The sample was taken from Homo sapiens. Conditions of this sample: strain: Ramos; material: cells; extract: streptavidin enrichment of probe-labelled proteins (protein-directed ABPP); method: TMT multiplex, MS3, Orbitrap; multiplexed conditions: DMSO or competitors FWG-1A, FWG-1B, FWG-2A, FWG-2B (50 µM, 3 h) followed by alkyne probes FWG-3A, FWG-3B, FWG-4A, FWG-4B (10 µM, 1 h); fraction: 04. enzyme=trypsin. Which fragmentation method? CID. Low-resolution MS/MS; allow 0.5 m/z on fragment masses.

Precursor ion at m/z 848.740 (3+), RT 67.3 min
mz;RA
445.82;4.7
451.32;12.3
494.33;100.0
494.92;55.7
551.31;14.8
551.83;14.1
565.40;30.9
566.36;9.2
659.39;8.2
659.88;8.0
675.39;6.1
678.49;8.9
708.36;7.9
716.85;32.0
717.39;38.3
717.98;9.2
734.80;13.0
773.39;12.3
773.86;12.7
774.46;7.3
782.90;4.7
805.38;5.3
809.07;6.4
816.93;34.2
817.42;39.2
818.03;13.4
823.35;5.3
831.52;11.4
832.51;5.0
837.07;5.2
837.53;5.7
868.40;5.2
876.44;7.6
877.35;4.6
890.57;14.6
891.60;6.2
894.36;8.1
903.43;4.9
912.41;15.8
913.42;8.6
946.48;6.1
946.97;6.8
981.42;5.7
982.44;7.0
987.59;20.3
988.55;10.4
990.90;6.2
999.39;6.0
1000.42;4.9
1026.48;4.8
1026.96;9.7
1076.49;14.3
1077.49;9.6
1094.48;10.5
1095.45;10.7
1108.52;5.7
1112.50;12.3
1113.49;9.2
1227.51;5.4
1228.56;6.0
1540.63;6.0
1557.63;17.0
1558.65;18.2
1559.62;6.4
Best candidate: SLEYC(cam)STASIDSENPPDLNK(tmtpro) [confident, 99%]
Mods: carbamidomethylation on C5 and a TMTpro tag on K20
Elemental formula: C101[13C]7H171N25[15N]2O41S
Monoisotopic mass: 2543.2022 Da
Share of listed intensity explained: 57%
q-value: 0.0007
Protein's organism: Homo sapiens
Observed mass: 2543.198 Da
Order not shown by the fragments: S1-E3, S6-A8, S12-E13
What each peak is:
  445.82 y5(2+)
  451.32 y1
  494.33 y6(2+)
  551.31 y7(2+)
  565.40 y2
  566.36 y2 iso1
  659.39 y9(2+)
  678.49 y3
  716.85 y10(2+)
  773.86 y11(2+)
  816.93 y12(2+)
  823.35 b7-H2O
  876.44 b16(2+)
  890.57 y5
  891.60 y5 iso1
  894.36 b8-H2O
  912.41 b8
  913.42 b8 iso1
  946.97 y15(2+)
  987.59 y6
  988.55 y6 iso1
  999.39 b9
  1000.42 b9 iso1
  1026.96 y16(2+)
  1094.48 b10-H2O
  1108.52 y17(2+)
  1112.50 b10
  1113.49 b10 iso1
  1227.51 b11
  1540.63 b14-NH3
  1557.63 b14
  1558.65 b14 iso1